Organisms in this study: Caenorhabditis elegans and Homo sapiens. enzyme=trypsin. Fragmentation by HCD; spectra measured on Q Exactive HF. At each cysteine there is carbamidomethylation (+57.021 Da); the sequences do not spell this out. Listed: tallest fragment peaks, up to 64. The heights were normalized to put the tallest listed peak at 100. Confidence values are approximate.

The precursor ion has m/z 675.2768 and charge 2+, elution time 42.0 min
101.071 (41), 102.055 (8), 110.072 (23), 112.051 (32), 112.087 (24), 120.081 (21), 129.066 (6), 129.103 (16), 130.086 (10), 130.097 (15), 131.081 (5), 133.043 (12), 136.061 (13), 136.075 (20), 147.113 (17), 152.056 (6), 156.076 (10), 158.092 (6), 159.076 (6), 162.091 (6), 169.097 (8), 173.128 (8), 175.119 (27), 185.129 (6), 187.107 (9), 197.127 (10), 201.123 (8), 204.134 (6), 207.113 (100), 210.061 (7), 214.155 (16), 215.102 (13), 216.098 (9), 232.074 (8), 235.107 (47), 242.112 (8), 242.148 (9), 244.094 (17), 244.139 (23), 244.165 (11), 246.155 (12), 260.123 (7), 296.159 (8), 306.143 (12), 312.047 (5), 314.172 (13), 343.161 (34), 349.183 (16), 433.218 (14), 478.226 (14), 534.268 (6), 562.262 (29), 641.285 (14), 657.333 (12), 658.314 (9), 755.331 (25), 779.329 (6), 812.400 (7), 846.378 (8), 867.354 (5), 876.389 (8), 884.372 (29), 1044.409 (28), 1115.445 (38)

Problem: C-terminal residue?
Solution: Arginine (R).

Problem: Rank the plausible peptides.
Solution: SFACENYESSR (very high, 99%)

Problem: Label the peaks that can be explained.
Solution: 207.11 a2, 235.11 b2, 1115.45 y9, 884.37 y7, 1044.41 y8, 175.12 y1, 755.33 y6, 112.09 imm R-NH3, 244.14 y2-H2O, 120.08 imm F, 136.08 imm Y, 244.09 int(EN), 349.18 y3, 478.23 y4, 641.29 y5, 133.04 imm C(cam), 306.14 b3, 216.10 int(EN-CO), 102.06 imm E, 232.07 int(AC), 158.09 y1-NH3, 867.35 y7-NH3

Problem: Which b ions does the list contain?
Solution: b2 and b3.

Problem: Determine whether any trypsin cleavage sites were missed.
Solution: Missed sites: 0.

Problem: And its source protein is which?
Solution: ABC-type antigen peptide transporter (haf-9, O44897, Caenorhabditis elegans), residues 398 to 408.